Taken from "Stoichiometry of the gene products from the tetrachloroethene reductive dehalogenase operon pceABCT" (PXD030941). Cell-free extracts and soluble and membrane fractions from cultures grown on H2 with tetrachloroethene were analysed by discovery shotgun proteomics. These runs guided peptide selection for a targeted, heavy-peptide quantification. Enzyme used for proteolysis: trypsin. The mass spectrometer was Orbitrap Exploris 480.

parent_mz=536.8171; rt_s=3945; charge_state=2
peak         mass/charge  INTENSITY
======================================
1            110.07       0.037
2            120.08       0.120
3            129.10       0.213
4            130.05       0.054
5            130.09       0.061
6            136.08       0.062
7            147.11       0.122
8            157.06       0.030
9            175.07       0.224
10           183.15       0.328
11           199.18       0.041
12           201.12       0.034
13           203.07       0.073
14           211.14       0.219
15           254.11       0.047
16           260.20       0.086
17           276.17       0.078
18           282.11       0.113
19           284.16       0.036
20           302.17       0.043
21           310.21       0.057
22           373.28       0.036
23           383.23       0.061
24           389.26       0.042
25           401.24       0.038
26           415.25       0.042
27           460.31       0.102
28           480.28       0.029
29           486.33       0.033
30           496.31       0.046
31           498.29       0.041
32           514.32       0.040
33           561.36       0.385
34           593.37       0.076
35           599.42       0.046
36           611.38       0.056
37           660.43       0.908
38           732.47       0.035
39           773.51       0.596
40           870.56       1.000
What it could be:
1) DSPLVTSLLK (99%)
Mods: none; Theoretical neutral mass: 1071.6176 Da; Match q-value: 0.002; Measured neutral mass: 1071.620 Da; Stretches of unproven order: D1-S2
Marked peaks: y8 at 870.56; y6 at 660.43; y7 at 773.51; y5 at 561.36; internal-PL-CO at 183.15; a2 at 175.07; internal-PL at 211.14; y1-H2O at 129.10; y1 at 147.11; b3-H2O at 282.11; y4 at 460.31; y2 at 260.20; b2 at 203.07; y1-NH3 at 130.09; internal-PLV at 310.21; internal-PLVTSL at 611.38; internal-TSL at 302.17; internal-TSLL at 415.25; internal-PLVTS at 498.29; internal-LVTS at 401.24; internal-TSL-H2O at 284.16; y3 at 373.28; internal-VT at 201.12